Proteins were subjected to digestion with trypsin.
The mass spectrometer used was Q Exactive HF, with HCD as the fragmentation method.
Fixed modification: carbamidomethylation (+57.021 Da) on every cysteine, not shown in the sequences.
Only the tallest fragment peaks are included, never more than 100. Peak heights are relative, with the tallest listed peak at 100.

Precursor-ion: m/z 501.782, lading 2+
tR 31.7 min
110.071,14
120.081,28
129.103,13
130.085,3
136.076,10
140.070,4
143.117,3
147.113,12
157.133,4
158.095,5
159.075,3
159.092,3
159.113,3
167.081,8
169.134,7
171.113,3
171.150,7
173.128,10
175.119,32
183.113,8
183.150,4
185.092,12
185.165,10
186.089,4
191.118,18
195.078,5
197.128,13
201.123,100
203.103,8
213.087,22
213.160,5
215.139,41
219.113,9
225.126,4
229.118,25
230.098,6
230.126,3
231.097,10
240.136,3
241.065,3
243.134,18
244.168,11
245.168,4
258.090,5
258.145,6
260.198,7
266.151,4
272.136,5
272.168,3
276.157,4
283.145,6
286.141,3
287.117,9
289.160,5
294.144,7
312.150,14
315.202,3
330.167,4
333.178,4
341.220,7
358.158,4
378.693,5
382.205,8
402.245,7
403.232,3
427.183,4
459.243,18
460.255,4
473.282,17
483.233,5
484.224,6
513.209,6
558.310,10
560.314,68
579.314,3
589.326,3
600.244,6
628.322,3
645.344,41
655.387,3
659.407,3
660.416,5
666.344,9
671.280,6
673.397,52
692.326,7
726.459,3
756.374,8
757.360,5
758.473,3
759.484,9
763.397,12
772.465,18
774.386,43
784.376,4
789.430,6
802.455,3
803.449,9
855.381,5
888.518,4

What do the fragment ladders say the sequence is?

The precursor, m/z 501.782 with charge state 2+, has neutral mass 1001.549 Da.

With water plus a proton (19.018) as the starting point, the y ladder from the C-terminus reads:
y1 175.119: +156.101 = R
y2 289.160: +114.041 = N
y3 402.245: +113.085 = L/I
y4 473.282: +71.037 = A
y5 560.314: +87.032 = S
y6 673.397: +113.083 = L/I
y7 772.465: +99.068 = V
Taking the last y ion from MH+ leaves 230.09 = a gap (could be E + T, or M + V, in either order)

Reading the b ions from the N-terminus, with a proton (1.007) as the start:
b2 231.097: +230.090 = a gap (could be E + T, or M + V, in either order)
b3 330.167: +99.070 = V

What the steps support is [gap 230.090]VLSALNR; they leave the rest open. L stands for leucine or isoleucine, which have the same mass.

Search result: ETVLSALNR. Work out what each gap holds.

230.090 = ET (calculated 230.090)
Whole peptide: calculated 1001.551 Da, measured 1001.549.

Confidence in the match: 99%
Annotation: 175.119 y1, 289.160 y2, 402.245 y3, 473.282 y4, 560.314 y5, 673.397 y6, 772.465 y7, 231.097 b2, 330.167 b3, 158.095 y1-NH3, 272.136 y2-NH3, 655.387 y6-H2O, 213.087 b2-H2O, 203.103 a2